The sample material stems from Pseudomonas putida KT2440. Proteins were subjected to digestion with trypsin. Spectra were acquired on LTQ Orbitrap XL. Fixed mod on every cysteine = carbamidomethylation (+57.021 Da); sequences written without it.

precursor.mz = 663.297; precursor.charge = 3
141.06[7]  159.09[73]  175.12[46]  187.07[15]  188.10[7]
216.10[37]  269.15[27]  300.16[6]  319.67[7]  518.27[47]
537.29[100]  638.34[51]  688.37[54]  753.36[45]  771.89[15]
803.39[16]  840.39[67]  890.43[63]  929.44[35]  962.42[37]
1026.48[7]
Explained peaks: 175.12 (y1) | 537.29 (y4) | 269.15 (y4(2+)) | 638.34 (y5) | 319.67 (y5(2+)) | 753.36 (y6) | 840.39 (y7) | 1026.48 (y8) | 187.07 (b2) | 962.42 (b8) | 159.09 (immonium W)
Match: ADFDQKQEWSDTPQHR
Conf.: fairly high, 90%
Competing matches: nothing close
Mods: none
Intensity explained: 62%
Bond coverage: 7 of 15
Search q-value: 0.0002
Species: Pseudomonas putida
Order not shown by the fragments: A1-D2, F3-E8, P13-H15